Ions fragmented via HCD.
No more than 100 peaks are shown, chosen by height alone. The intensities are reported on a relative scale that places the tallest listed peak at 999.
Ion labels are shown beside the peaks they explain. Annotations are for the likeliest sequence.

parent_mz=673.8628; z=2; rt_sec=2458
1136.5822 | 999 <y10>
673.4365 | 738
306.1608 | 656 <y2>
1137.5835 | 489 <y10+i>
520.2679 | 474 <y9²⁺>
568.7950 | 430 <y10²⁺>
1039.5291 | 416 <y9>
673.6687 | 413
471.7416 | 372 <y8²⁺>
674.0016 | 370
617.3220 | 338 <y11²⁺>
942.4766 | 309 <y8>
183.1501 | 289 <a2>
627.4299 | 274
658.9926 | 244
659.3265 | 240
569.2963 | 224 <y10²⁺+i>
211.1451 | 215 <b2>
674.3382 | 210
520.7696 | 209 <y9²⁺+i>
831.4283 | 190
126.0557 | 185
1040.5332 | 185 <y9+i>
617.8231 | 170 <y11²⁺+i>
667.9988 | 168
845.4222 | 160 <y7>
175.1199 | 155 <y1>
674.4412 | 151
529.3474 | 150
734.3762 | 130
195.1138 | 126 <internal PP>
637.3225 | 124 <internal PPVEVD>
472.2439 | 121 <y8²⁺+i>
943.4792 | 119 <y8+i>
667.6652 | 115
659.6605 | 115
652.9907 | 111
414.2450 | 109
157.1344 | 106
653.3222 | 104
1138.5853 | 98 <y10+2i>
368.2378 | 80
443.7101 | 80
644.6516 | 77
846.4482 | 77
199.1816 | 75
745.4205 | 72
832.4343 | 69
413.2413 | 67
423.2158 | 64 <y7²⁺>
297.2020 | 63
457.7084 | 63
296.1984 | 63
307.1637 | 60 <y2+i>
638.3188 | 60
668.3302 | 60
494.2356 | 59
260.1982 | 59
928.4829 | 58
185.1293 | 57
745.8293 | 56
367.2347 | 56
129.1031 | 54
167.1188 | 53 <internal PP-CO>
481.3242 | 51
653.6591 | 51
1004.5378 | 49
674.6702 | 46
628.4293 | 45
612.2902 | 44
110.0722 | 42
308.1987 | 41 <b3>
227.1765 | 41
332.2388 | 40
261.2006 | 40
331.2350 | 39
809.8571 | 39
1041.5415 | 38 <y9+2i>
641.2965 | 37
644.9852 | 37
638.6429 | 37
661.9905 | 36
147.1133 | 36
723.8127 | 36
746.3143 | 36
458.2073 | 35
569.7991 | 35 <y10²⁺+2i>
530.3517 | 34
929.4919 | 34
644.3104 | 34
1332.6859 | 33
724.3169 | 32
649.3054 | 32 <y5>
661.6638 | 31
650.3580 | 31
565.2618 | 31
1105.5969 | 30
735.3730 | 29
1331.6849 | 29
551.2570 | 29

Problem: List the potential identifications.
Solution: IPPPPPVEVDMR (confidence 0.99)